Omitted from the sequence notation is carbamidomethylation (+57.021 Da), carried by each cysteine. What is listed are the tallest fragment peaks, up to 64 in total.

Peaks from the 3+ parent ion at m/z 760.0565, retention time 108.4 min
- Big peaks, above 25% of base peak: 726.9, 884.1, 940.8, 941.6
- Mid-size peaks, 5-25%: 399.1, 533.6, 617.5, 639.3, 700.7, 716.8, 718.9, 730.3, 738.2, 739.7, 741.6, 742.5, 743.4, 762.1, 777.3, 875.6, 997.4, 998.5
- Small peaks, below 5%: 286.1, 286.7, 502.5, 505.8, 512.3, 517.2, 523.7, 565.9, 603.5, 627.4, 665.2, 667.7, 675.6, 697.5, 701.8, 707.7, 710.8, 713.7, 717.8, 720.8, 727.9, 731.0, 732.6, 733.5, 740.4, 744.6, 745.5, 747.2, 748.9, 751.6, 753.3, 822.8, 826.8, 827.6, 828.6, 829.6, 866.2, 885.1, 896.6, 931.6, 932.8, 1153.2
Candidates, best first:
  [+27.9949]-DAAIIDVTSSFTSLVLDNVNR	very likely, 85%
Modified residues: formylation on the N-terminus | Calculated monoisotopic mass: 2277.1489 Da | Matched intensity: 42% | Bond coverage: 9 of 20 | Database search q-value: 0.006 | Observed mass: 2277.148 Da
What each peak is: [(286.1, "b3"), (399.1, "b4"), (512.3, "b5"), (617.5, "y5"), (627.4, "b6"), (639.3, "y11 2+"), (730.3, "y6"), (777.3, "y14 2+"), (827.6, "b8"), (884.1, "y16 2+"), (940.8, "y17 2+"), (997.4, "y18 2+")]

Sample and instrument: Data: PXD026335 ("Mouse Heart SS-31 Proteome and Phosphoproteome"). Material from Mus musculus was analysed. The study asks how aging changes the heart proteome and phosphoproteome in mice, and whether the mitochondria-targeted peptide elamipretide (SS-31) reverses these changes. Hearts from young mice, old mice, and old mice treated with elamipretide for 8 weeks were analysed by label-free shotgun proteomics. Sample conditions: material: heart; extract: phosphopeptide enrichment (Fe-IMAC); method: LTQ Orbitrap Velos, CID ion trap MS/MS. Digestion of the proteins employed trypsin. The experiment used CID for fragmentation. Fragments were measured at unit resolution, so match them within 0.5 m/z.